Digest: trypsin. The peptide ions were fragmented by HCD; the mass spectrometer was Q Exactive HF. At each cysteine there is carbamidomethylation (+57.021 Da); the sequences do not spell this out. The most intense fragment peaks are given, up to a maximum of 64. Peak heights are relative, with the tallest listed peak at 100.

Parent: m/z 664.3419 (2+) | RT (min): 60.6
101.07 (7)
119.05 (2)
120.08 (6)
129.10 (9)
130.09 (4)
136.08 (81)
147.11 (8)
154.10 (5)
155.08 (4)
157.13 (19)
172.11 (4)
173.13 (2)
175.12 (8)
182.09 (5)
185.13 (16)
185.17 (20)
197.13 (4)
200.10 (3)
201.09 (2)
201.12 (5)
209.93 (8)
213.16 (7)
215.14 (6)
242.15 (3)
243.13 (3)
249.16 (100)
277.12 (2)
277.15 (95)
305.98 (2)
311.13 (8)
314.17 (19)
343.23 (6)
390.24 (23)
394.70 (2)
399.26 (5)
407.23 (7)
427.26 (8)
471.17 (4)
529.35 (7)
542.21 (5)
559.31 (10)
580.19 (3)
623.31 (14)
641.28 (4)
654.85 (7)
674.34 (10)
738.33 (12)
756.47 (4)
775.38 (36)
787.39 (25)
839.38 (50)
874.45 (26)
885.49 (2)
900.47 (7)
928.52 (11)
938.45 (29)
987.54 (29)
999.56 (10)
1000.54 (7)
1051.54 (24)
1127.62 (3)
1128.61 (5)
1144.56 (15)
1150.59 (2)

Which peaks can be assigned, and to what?
147.11 y(1)
407.23 y(3)
623.31 y(5)
738.33 y(6)
839.38 y(7)
938.45 y(8)
1051.54 y(9)
277.15 b(2)
390.24 b(3)
129.10 y(1)-H2O
130.09 y(1)-NH3
343.23 y(3)-CH4SO
559.31 y(5)-CH4SO
674.34 y(6)-CH4SO
775.38 y(7)-CH4SO
874.45 y(8)-CH4SO
987.54 y(9)-CH4SO
249.16 a(2)
173.13 int(VT-CO)
185.17 int(LV-CO)
201.12 int(VT)
213.16 int(LV)
136.08 imm Y

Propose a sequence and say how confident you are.
LYLVTDSEM[Oxidation]LK
Estimated probability: 0.99
Further peaks fit a co-eluting peptide: LAEIIPEEDAVK/2 at m/z 663.86, with b(2) 185.13, b(3) 314.17, b(4) 427.26, y(7) 787.39, y(8) 900.47